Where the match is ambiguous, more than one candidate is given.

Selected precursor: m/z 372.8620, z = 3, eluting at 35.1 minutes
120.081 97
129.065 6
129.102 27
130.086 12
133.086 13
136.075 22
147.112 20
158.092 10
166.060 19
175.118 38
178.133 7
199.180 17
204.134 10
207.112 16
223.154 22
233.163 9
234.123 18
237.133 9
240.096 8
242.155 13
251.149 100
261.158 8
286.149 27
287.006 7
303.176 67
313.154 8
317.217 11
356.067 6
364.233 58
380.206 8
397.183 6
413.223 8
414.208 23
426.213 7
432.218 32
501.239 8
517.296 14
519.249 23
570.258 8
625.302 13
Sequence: LHLFSSEQR (0.99)
Formula: C49H77N15O15
Calculated monoisotopic mass: 1115.5724 Da
Bond coverage: 6 of 8
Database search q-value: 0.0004
Source protein: DnaJ heat shock protein family (Hsp40) member C13 (Dnajc13, D4AFX7)
Protein positions: 179-187
Species: Mus musculus
Observed mass: 1115.564 Da
Fragment assignments: 251.15 [b2], 120.08 [imm. F], 303.18 [y2], 364.23 [b3], 175.12 [y1], 432.22 [y3], 286.15 [y2-NH3], 519.25 [y4], 414.21 [y3-H2O], 223.15 [a2], 158.09 [y1-NH3], 233.16 [int LF-CO], 501.24 [y4-H2O], 261.16 [int LF]

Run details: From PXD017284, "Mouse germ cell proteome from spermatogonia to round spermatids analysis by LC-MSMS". The analysed material came from Mus musculus. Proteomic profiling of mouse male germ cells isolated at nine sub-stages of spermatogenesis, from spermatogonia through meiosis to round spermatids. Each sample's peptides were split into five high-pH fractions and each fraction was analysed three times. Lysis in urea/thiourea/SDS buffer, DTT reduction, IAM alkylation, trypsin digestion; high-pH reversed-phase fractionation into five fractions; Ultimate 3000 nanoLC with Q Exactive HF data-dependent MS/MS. Sample details: material: male germ cells; fraction: fraction 3. Digestion: trypsin. The peptide ions were fragmented by HCD; the mass spectrometer was Q Exactive HF.